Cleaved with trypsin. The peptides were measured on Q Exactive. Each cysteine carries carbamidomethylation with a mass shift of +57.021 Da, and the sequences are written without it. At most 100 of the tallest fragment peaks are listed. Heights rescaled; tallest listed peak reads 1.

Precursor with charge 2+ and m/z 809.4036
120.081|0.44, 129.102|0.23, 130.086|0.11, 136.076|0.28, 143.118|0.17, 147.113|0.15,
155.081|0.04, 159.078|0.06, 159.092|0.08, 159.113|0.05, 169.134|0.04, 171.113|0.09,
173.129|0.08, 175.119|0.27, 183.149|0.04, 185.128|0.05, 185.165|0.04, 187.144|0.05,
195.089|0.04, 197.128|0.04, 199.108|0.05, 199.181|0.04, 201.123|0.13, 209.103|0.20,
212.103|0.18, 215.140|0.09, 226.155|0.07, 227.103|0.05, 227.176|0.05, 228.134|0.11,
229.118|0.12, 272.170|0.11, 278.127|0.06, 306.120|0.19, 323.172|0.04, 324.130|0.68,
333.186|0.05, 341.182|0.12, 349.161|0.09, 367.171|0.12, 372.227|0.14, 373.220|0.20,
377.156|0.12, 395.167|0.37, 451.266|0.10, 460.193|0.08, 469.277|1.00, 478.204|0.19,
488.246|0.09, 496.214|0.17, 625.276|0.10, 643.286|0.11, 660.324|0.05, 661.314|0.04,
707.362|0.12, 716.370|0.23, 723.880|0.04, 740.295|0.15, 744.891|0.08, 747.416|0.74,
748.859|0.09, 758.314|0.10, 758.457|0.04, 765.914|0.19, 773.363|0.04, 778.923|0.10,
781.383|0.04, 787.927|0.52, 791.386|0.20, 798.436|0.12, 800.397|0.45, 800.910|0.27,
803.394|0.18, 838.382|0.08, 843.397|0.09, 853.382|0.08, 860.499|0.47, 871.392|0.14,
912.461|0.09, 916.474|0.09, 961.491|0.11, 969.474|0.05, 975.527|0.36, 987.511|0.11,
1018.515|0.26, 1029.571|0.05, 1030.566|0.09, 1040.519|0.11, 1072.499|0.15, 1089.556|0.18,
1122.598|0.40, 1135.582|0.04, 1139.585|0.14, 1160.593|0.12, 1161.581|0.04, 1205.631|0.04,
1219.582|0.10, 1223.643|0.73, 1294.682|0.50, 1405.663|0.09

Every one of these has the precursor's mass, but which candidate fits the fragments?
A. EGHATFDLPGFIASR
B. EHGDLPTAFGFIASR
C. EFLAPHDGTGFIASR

A, sequence EGHATFDLPGFIASR. Count of matched b and y ions: 16 for A, 5 for B and 3 for C.

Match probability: 99%
Assignments: {"120.081": "immonium F", "155.081": "int PG", "159.078": "a2", "175.119": "y1", "185.128": "int IA", "195.089": "int GH", "201.123": "int DL-CO", "209.103": "int HA", "229.118": "int DL", "306.120": "b3-H2O", "324.130": "b3", "333.186": "y3", "367.171": "a4", "377.156": "b4-H2O", "395.167": "b4", "478.204": "b5-H2O", "496.214": "b5", "625.276": "b6-H2O", "643.286": "b6", "707.362": "y13-H2O²⁺", "716.370": "y13²⁺", "740.295": "b7-H2O", "744.891": "y14²⁺", "747.416": "y7", "758.314": "b7", "800.397": "p-H2O²⁺", "843.397": "a8", "853.382": "b8-H2O", "860.499": "y8", "871.392": "b8", "975.527": "y9", "1122.598": "y10", "1205.631": "y11-H2O", "1223.643": "y11", "1294.682": "y12"}